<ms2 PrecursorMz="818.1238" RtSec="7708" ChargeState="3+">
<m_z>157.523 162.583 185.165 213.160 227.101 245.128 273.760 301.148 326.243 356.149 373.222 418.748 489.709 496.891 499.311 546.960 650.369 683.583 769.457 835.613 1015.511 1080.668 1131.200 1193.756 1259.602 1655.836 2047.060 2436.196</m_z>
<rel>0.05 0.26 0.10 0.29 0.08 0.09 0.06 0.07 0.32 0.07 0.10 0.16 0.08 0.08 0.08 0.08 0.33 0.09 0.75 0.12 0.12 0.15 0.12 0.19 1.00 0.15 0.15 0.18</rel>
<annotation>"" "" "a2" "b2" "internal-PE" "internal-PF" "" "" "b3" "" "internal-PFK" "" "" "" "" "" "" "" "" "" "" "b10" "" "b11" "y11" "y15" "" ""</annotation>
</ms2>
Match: VLIVPFKPSVIPEETVEDAELK [0.60] or something unlisted [0.40]
Observed mass: 2451.350 Da

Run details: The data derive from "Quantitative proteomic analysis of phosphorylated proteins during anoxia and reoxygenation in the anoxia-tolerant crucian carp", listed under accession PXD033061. The sample derives from Carassius carassius. Sample conditions: material: brain; extract: phosphopeptides (TiO2 enrichment). The enzyme used for digestion was trypsin. The data come from Q Exactive.